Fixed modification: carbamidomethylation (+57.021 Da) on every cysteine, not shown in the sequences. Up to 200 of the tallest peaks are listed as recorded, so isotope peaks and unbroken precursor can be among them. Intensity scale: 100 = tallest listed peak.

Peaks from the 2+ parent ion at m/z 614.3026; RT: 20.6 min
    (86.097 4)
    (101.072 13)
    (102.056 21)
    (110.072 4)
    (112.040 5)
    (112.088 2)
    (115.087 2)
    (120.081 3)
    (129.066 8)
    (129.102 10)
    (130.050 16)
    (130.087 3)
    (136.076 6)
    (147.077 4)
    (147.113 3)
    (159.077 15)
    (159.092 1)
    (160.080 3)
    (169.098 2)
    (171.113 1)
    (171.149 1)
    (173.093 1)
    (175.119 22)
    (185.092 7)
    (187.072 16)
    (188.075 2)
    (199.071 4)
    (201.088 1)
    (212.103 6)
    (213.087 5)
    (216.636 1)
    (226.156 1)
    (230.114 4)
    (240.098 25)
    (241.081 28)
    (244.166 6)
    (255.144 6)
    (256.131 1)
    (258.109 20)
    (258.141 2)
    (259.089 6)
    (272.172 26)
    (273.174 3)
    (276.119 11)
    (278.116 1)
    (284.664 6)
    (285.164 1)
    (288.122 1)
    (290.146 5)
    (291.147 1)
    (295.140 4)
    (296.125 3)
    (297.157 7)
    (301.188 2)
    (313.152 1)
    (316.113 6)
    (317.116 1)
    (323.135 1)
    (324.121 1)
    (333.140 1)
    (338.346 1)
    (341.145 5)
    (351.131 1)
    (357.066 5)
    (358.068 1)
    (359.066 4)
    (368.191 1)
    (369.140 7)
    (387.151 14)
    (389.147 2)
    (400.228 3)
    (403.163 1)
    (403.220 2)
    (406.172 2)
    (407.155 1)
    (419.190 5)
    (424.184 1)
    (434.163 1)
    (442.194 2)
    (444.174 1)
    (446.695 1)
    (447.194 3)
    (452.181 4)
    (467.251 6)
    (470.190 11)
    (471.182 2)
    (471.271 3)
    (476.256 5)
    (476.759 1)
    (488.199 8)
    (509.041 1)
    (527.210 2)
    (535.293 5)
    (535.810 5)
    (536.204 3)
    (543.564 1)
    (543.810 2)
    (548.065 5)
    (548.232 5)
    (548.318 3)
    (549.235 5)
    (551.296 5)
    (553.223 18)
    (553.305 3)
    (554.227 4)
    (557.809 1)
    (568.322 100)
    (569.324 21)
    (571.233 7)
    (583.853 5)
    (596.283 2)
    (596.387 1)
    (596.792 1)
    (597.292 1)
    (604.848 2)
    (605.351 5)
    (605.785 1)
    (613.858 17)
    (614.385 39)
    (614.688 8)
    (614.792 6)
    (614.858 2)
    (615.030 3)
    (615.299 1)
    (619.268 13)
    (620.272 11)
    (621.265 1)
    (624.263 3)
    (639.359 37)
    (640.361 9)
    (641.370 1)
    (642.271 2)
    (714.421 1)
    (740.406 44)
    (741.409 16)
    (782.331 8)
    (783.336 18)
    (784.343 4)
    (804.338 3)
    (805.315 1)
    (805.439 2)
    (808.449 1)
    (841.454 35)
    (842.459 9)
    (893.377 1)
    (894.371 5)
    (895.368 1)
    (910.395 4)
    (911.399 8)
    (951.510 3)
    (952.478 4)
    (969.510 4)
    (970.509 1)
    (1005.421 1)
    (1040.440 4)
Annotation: y1 (175.119) | y2 (272.172) | y3 (400.228) | y4 (471.271) | y5 (568.322) | y5^2+ (284.664) | y6 (639.359) | y7 (740.406) | y8 (841.454) | y9 (969.510) | b1 (130.050) | b3 (387.151) | b4 (488.199) | y2-17 (255.144) | y5-17 (551.296) | y9-18 (951.510) | y9-17 (952.478) | y9-18^2+ (476.256) | b2-18 (241.081) | b3-18 (369.140) | b4-18 (470.190) | b5-18 (571.233) | b6-18 (642.271) | a1 (102.056) | parent-17^2+ (605.785) | internal AP (169.098) | internal TA (173.093) | internal QT-18 (212.103) | internal QT (230.114) | internal EQ-18 (240.098) | internal EQ (258.109) | internal PAQ (297.157) | internal APAQ (368.191) | immonium Q (101.072) | immonium R-17 (112.088) | y2 iso1 (273.174) | y5^2+ iso1 (285.164) | y9-18^2+ iso1 (476.759) | y5 iso1 (569.324) | y6 iso1 (640.361) | y6 iso2 (641.370) | y7 iso1 (741.409) | y8 iso1 (842.459) | y9 iso1 (970.509)
Sequences that fit:
  (+42.01)-SEQTTAPAQPR: 0.99
Modified residues: acetylation on the N-terminus
Elemental formula: C50H82N16O20
Bonds covered: 10 of 10
Species: Frankia alni
Precursor neutral mass: 1226.591 Da
Order taken from the database: none

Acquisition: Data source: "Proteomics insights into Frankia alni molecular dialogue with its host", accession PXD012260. The sample was obtained from Frankia alni ACN14a. The peptides result from digestion with trypsin. Spectra from Q Exactive.